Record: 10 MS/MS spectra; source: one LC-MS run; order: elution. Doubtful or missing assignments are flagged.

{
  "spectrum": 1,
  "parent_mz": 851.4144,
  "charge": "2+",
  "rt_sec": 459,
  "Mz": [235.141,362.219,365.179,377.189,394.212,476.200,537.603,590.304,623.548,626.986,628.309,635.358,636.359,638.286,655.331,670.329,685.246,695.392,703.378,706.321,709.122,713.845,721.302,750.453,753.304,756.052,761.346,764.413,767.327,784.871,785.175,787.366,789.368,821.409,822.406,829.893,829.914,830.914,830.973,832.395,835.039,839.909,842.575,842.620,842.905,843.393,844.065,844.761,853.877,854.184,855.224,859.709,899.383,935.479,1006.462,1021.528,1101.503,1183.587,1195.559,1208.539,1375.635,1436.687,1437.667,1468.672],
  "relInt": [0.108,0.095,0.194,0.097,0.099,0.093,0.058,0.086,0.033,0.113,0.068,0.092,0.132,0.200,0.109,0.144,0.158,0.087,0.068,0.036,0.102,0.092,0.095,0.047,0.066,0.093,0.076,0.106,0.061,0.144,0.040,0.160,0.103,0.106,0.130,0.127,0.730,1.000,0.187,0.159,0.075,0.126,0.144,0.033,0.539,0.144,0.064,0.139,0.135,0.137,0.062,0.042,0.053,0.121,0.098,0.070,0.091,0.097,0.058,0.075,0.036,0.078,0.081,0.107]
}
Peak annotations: b3-NH3 362.219; y3 365.179; b5 635.358; b6 764.413; y12(2+) 787.366; parent-NH3(2+) 842.905; y9 1195.559; y11 1436.687
First choice: KHLQQEK[+43.0058]EC[+57.0215]LMSK (0.55); or KHLQQEKEC[+57.0215]LMSK[+43.0058] (0.15); or something unlisted (0.30)
Too few site-determining ions to place the modification firmly.

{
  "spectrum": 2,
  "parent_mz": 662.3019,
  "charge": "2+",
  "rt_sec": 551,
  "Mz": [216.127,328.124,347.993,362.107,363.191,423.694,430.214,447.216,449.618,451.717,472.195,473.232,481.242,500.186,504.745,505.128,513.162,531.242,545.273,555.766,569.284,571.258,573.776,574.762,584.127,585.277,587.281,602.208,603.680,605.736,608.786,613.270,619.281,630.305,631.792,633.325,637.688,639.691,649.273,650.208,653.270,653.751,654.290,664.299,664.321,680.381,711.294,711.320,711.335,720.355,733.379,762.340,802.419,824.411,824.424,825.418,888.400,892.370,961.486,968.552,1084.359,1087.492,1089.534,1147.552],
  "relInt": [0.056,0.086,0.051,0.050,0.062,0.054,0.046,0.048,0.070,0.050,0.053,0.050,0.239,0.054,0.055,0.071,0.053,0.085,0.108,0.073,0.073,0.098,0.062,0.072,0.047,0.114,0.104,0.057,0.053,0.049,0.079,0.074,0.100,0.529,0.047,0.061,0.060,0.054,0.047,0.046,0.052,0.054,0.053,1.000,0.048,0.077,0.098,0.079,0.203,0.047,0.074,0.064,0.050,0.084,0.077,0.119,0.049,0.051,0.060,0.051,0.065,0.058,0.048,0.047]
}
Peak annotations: y3 363.191; a5 472.195; y8(2+) 481.242; b5 500.186; y10(2+) 545.273; a6 585.277; b6 613.270; parent-CH4SO(2+) 630.305; y6 711.335; y7 824.424; y8 961.486; y10 1089.534
First choice: SM[+15.9949]GAHLNAYSTR (0.70); or something unlisted (0.30)

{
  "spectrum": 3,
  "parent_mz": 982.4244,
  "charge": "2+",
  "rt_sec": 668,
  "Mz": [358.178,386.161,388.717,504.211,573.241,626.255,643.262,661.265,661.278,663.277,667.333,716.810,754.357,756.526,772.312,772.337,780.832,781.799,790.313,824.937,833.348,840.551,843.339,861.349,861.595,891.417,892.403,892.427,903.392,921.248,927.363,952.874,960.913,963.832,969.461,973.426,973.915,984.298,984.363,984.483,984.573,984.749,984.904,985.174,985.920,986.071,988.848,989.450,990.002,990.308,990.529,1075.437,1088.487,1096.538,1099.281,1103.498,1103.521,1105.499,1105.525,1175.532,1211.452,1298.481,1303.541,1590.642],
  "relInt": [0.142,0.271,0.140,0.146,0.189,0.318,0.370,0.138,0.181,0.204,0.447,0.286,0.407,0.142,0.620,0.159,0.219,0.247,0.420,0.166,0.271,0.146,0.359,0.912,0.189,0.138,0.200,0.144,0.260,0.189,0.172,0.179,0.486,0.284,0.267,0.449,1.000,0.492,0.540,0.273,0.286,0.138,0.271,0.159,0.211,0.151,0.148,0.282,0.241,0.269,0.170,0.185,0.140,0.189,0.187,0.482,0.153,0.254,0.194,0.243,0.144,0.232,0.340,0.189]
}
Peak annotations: b5-H2O 386.161; b7-H2O 643.262; b7 661.278; y5 667.333; y12(2+) 716.810; y6 754.357; b8-H2O 772.312; y13-NH3(2+) 772.337; y13(2+) 780.832; b8 790.313; b9-H2O 843.339; b9 861.349; y7 891.417; y7 iso1 892.427; y16(2+) 903.392; parent-H2O(2+) 973.426; parent-NH3(2+) 973.915; y9 1103.498
First choice: TGSSAQEEAPDHSYESLR (0.90)
Elemental formula: C80H122N24O34; Bond coverage: 9 of 17; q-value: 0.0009; Peptide ends: one end was not made by the enzyme

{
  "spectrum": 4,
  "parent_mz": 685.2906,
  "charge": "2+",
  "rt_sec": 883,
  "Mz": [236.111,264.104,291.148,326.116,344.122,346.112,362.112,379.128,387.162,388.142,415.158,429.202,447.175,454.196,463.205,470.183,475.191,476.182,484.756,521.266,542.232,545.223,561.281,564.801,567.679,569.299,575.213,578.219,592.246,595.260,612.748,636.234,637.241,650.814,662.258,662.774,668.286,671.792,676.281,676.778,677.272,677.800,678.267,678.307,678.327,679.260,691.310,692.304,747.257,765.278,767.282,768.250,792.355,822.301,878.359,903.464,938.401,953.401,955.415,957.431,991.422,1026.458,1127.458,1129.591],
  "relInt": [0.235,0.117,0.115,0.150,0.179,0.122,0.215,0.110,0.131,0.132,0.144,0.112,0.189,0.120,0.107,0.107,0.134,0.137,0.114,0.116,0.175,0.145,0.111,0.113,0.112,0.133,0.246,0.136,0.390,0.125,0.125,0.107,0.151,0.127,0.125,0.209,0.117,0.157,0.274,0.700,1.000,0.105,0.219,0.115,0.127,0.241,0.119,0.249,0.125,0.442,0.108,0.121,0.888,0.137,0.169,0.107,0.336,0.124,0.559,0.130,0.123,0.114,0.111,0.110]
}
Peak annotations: b3-H2O 326.116; b3 344.122; a4 387.162; b4 415.158; y3 463.205; y4-NH3 575.213; b5 578.219; y4 592.246; parent-H2O(2+) 676.281; parent-NH3(2+) 676.778; b6 679.260; y5 691.310; y6 792.355; y7 955.415; y8 1026.458
First choice: [-18.0106]-ETMAYTVEC[+57.0215]QR (0.70); or something unlisted (0.30)

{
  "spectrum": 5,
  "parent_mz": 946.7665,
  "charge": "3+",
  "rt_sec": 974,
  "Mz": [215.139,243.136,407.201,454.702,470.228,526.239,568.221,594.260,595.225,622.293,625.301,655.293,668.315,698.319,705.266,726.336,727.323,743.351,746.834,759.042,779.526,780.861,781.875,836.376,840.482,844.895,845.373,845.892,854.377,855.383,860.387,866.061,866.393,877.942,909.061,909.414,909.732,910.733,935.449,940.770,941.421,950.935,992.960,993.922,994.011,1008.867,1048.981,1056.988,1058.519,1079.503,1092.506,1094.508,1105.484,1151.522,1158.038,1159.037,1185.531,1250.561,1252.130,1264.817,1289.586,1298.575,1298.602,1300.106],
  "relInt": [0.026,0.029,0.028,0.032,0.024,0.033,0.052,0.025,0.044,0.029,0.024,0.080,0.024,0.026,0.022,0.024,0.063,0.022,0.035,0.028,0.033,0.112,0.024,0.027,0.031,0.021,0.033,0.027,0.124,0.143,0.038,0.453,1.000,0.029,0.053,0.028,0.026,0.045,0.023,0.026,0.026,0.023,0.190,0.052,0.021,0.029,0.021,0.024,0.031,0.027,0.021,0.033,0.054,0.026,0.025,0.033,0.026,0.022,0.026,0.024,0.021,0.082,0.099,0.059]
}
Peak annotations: a2 215.139; b2 243.136; b6 655.293; b7 726.336; y14(2+) 780.861; b8-H2O 836.376; y15(2+) 844.895; b8 854.377; y24(3+) 866.061; y24(3+) iso1 866.393; y17-H2O(2+) 935.449; parent-H2O(3+) 940.770; y18(2+) 992.960; y19(2+) 1056.988; b10 1079.503; y20(2+) 1092.506; y10 1105.484; b22(2+) 1151.522; y22(2+) 1185.531; y24-H2O(2+) 1289.586; y24(2+) 1298.602
First choice: LEPEGEAQPQAQPETKPEGT[-18.0106]AMQM[+15.9949]SR (0.10); or LEPEGEAQPQAQPETKPE[-18.0106]GTAM[+15.9949]QMSR (0.05); or LEPEGEAQPQAQPETKPEGTAMQM[+15.9949]S[-18.0106]R (0.05); or LEPEGEAQPQAQPETKPE[-18.0106]GTAMQM[+15.9949]SR (0.05); or something unlisted (0.75)
Too few site-determining ions to place the modification firmly.

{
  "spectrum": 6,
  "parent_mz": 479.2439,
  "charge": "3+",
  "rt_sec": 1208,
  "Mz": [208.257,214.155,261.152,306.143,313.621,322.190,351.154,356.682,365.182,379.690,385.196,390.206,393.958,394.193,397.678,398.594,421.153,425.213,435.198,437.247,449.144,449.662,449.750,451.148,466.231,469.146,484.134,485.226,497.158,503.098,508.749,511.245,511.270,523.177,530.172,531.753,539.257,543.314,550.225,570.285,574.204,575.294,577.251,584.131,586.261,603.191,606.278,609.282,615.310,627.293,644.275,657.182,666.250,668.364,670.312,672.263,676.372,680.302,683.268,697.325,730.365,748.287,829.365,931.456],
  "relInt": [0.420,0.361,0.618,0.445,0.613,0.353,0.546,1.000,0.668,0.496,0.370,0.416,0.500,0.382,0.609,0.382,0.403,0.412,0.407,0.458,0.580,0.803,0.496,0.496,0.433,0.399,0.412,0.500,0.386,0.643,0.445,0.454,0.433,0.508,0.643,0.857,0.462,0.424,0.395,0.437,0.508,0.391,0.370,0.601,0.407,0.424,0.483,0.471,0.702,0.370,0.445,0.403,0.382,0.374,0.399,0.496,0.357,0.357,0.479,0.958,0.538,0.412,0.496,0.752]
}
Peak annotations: none
First choice: no confident match

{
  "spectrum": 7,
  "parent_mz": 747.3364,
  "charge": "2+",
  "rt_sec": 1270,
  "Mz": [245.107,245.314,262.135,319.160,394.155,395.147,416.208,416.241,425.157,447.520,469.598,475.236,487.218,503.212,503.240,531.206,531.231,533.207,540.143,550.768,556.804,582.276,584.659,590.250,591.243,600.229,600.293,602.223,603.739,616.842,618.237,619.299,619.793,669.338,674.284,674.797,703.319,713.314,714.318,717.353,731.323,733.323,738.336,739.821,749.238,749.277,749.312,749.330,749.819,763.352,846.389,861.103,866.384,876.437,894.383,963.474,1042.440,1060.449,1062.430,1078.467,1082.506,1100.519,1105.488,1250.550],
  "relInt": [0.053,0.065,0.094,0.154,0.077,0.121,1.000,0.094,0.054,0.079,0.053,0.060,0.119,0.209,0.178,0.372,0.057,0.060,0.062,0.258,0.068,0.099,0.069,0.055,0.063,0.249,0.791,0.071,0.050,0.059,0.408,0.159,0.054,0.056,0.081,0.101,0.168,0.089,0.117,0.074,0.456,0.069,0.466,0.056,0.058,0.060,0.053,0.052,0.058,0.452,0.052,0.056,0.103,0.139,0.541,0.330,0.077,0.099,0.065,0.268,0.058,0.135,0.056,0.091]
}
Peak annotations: y2-NH3 245.107; y2 262.135; y3 319.160; b3 394.155; internal LHHS 475.236; b8-H2O(2+) 487.218; a4 503.212; y5 503.240; b4 531.206; y10(2+) 550.768; y6-H2O 582.276; b5-H2O 600.229; y6 600.293; b5 618.237; y11(2+) 619.299; b12(2+) 674.284; b6-H2O 713.314; b6 731.323; parent-H2O(2+) 738.336; y7 763.352; a7 866.384; y8 876.437; b7 894.383; y9 963.474; y10-H2O 1082.506; y10 1100.519
First choice: C[+39.9949]LHHSIYPPSGDK (0.70); or C[+39.9949]LHHSIYPSPGDK (0.05); or something unlisted (0.25)
The peaks leave doubt about the order of one residue pair.

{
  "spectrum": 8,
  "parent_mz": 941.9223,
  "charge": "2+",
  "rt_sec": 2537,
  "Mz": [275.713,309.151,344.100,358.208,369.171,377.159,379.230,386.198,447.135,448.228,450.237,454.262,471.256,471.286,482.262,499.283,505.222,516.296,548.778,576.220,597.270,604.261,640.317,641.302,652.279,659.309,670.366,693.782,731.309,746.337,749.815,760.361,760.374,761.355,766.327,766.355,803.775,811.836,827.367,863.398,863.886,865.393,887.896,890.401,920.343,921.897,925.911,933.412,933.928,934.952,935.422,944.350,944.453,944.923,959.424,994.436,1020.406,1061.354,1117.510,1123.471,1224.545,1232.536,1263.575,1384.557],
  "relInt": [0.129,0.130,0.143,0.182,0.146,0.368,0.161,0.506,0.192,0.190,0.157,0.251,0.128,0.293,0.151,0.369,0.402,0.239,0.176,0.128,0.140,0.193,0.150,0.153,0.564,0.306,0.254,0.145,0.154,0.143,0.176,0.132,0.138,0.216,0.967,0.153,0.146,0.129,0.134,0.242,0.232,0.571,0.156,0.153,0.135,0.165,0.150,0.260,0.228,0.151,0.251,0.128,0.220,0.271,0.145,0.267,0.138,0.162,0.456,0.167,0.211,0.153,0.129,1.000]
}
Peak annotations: b4-NH3 369.171; y3 377.159; b4 386.198; a5 471.286; b5-NH3 482.262; b5 499.283; y4 505.222; y10-NH3(2+) 604.261; b6-H2O 641.302; y5 652.279; b6 659.309; b7 760.361; y6 766.327; y7 865.393; parent-NH3(2+) 933.412; y8 994.436; b10 1117.510; y9 1123.471; y11 1384.557
First choice: SANLLC[+57.0215]TEEVNFQN[+0.9840]DK (0.65); or SANLLC[+57.0215]TEEVNFQ[+0.9840]NDK (0.05); or something unlisted (0.30)
Too few site-determining ions to place the modification firmly.

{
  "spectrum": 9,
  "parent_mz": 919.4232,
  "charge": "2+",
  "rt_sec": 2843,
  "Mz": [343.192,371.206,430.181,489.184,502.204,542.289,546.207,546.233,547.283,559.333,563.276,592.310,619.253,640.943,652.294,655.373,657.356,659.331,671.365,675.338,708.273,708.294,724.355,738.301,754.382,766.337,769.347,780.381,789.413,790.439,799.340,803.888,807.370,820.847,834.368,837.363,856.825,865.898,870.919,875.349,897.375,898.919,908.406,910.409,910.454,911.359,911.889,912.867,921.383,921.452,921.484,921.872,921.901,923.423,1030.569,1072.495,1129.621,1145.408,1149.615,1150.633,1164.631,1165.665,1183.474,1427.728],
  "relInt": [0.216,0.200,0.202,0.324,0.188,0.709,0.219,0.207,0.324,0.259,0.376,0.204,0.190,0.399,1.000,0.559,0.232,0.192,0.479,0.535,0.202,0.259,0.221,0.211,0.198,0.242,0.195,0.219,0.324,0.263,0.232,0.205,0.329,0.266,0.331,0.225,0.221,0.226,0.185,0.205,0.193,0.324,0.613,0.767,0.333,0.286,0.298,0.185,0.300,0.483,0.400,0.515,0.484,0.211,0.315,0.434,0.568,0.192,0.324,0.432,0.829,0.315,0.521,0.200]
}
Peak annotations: b6 542.289; y5 652.294; b7 655.373; y6 766.337; y15(2+) 834.368; y7 837.363; y8 908.406; parent-H2O(2+) 910.409; b11 1072.495; y10 1183.474
First choice: GIAQTALDC[+57.0215]AANYAENR (0.60); or something unlisted (0.40)

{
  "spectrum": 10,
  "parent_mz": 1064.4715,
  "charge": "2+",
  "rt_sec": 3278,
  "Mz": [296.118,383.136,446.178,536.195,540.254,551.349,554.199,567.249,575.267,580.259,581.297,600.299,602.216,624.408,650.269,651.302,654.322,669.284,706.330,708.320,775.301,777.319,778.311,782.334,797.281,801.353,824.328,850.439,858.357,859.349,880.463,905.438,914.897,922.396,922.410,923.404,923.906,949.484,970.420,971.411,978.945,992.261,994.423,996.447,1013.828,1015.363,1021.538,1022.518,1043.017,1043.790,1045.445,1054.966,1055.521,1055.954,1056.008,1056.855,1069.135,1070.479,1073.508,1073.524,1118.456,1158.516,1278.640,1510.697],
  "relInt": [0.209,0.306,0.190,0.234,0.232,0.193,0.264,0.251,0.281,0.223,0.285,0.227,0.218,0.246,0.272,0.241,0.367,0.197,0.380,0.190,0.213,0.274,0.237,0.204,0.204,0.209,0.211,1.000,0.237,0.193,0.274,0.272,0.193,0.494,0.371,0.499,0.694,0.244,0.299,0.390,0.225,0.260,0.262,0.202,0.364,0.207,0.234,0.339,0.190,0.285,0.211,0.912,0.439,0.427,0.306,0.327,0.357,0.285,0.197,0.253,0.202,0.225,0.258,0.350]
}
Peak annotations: b6-H2O 580.259; y5 651.302; y6 708.320; b8-NH3 782.334; y16(2+) 922.410; y8 970.420; y17(2+) 978.945; parent-NH3(2+) 1055.954; b11 1158.516
First choice: NGLPSESNPYVFN[+0.9840]GDFVDR (0.65); or something unlisted (0.35)

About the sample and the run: The sample: organism: Macaca fascicularis; material: sperm. The digesting enzyme was trypsin. Data were collected on timsTOF Pro.